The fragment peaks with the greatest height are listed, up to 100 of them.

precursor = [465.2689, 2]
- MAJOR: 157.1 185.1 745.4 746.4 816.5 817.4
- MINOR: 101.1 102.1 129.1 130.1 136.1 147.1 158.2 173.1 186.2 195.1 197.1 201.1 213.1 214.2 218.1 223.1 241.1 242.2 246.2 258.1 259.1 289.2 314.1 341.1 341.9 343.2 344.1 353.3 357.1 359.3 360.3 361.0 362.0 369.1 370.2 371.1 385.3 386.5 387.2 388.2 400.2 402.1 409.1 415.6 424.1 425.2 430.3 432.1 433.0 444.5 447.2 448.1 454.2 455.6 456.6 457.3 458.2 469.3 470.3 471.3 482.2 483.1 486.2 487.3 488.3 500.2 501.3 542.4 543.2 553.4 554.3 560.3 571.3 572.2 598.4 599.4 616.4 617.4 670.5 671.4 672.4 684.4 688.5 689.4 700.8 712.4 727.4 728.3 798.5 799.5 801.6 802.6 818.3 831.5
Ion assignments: {"y1+ +K": 147.1, "y2+ +V": 246.2, "y3+ +I": 359.3, "y4+ +Q": 487.3, "y5+ +E": 616.4, "y6+ +E": 745.4, "y7+ +A": 816.5, "b2+ +IA": 185.1, "b3+ +E": 314.1, "b5+ +EQ": 571.3, "b6+ +I": 684.4, "y1-H2O+": 129.1, "y4-NH3+": 470.3, "y5-H2O+": 598.4, "y5-NH3+": 599.4, "y6-H2O+": 727.4, "b5-H2O+": 553.4, "b5-NH3+": 554.3, "a2+": 157.1, "precursor-H2O++": 456.6, "y3+ 13C": 360.3, "y4+ 13C": 488.3, "b5+ 13C": 572.2, "y5+ 13C": 617.4, "y6+ 13C": 746.4, "y7+ 13C": 817.4}
Interpretation: IAEEQIVK (confidence 99%)
Modified residues: none
Formula: C41H72N10O14
Monoisotopic mass: 928.5229 Da
Precursor error: +0.3 ppm
Intensity explained: 62%
Cleavages seen: 7 of 7
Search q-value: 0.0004
Taxon: Ruminiclostridium cellulolyticum
Measured neutral mass: 928.523 Da

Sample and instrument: Conditions of this sample: organism: Ruminiclostridium cellulolyticum + Desulfovibrio vulgaris + Methanospirillum hungatei + Methanosaeta concilii; strain: H10 + Hildenborough + JF-1 + GP6; material: cells (quad-culture cell pellet); medium: modified VM medium with 10 g/L cellulose. The peptides result from digestion with trypsin. MS2 spectra: HCD, acquired on LTQ Orbitrap Elite. MS2 resolution: low (0.5 m/z tolerance).